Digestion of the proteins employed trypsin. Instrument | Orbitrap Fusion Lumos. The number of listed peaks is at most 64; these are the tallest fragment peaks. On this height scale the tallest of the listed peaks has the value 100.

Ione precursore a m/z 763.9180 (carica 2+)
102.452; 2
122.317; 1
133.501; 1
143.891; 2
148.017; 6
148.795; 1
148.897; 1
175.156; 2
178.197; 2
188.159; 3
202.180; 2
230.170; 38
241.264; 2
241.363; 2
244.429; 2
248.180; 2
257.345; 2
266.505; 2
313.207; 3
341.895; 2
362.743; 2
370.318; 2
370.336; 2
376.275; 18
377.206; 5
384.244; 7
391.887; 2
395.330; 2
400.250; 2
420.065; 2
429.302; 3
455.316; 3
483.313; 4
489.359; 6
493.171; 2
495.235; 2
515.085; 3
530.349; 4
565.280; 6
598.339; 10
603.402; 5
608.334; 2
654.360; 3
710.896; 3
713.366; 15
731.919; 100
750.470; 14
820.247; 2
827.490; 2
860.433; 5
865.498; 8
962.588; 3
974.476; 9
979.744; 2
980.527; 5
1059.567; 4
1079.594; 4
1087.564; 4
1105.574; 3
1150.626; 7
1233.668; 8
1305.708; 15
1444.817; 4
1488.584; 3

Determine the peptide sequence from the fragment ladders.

The precursor is at m/z 763.9180, its charge is 2+, and its neutral mass is 1525.821 Da.

The y series goes from the C-terminus, and its starting value is water plus a proton (19.018):
y1 376.275: +357.257 = K(+229.16)
y2 489.359: +113.084 = L/I
y3 603.402: +114.043 = N
y4 750.470: +147.068 = F
y5 865.498: +115.028 = D
y6 980.527: +115.029 = D
y7 1079.594: +99.067 = V
y8 1150.626: +71.032 = A
From the last y ion to the whole peptide (MH+): 376.20 = M(+15.99) with the terminal +229.16

Calculated mass 1525.822 Da; matched peptide [TMT6plex]-M[Oxidation]AVDDFNLK[TMT6plex]. The ladders do not distinguish L from I.

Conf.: 0.99
Marked peaks: 731.919: precursor-CH4SO++; 230.170: whole tag; 376.275: y1+; 713.366: b5-CH4SO+; 750.470: y4+; 598.339: b4-CH4SO+; 974.476: b7-CH4SO+; 865.498: y5+; 1150.626: y8+; 384.244: b2-CH4SO+; 489.359: y2+; 980.527: y6+; 860.433: b6-CH4SO+; 377.206: b1+; 603.402: y3+; 1079.594: y7+; 1087.564: b8-CH4SO+; 483.313: b3-CH4SO+